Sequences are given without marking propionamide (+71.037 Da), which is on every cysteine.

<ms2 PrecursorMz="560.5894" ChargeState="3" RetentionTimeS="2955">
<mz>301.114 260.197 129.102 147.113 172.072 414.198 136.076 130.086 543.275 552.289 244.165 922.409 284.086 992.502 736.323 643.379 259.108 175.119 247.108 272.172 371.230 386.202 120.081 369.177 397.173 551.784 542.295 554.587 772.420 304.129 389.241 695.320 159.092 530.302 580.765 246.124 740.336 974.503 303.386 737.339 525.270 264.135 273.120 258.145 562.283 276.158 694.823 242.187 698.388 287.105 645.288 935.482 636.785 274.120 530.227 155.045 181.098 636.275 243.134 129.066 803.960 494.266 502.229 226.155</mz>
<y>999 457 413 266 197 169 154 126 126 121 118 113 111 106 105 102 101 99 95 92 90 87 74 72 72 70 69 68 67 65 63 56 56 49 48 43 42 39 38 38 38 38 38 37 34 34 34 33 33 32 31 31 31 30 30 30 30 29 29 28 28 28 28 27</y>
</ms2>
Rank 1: QYVETHWCAQSEK, probability 99%
PTMs: only the fixed ones
Molecular formula: C73H106N20O24S
Share of listed intensity explained: 30%
Protein: Importin-9 (IPO9, Q96P70)
Stretches of unproven order: Q1-Y2, T5-H6, Q10-S11
Marked peaks:
  147.113 y1
  276.158 y2
  246.124 y4²⁺
  562.283 y5
  736.323 y6
  922.409 y7
  580.765 y9²⁺
  645.288 y10²⁺
  694.823 y11²⁺
  129.102 y1-H2O
  130.086 y1-NH3
  258.145 y2-H2O
  636.275 y10-H2O²⁺
  274.120 b2-H2O
  502.229 b4-H2O
  740.336 b6-H2O
  264.135 a2
  554.587 parent-H2O³⁺
  136.076 Imm-Y
  159.092 Imm-W
  695.320 y11²⁺ iso1

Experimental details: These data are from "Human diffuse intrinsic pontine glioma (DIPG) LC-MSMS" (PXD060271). Sample species: Homo sapiens. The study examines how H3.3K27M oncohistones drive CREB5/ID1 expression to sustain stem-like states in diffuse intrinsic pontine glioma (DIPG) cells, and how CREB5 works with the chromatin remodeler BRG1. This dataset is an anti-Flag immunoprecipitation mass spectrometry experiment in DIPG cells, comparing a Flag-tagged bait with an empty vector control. Digestion of the proteins employed trypsin. Instrument: Q Exactive HF (fragmentation by HCD).